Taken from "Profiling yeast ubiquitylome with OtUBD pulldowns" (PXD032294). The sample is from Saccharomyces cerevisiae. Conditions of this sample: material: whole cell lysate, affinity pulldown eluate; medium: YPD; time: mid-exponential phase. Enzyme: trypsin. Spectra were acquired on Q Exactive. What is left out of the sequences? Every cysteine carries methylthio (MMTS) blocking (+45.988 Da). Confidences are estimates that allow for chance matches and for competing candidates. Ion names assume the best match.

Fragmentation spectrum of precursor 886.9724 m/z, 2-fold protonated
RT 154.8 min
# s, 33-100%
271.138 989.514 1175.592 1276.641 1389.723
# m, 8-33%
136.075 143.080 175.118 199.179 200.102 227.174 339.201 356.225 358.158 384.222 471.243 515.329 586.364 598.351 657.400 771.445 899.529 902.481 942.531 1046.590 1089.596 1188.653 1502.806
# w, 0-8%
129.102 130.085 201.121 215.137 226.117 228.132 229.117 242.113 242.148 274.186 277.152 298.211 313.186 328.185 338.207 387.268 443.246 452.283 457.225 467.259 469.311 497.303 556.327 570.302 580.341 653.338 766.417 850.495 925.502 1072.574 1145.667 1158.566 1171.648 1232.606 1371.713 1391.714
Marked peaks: y1+ = 175.12, y2+ = 274.19, y3+ = 387.27, y4+ = 515.33, y5+ = 586.36, y6+ = 657.40, y7+ = 771.45, y8+ = 902.48, y9+ = 989.51, y10+ = 1175.59, y11+ = 1276.64, y12+ = 1389.72, y13+ = 1502.81, b2+ = 143.08, b3+ = 271.14, b4+ = 384.22, b5+ = 497.30, b6+ = 598.35, y10-NH3+ = 1158.57, y12-H2O+ = 1371.71, b6-H2O+ = 580.34, b7-H2O+ = 766.42, a4+ = 356.23, a5+ = 469.31, int. LL-CO = 199.18, int. AQ = 200.10, int. LT = 215.14, int. LL = 227.17, int. QL = 242.15, int. AQL = 313.19
Proposed sequence: AAQLLTWSMNAAQLVR
Match confidence: 0.90
Mods: none | Matched intensity: 71% | Bond coverage: 14 of 15 | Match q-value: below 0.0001 | Protein's organism: Saccharomyces cerevisiae | Residues whose order the peaks leave open: none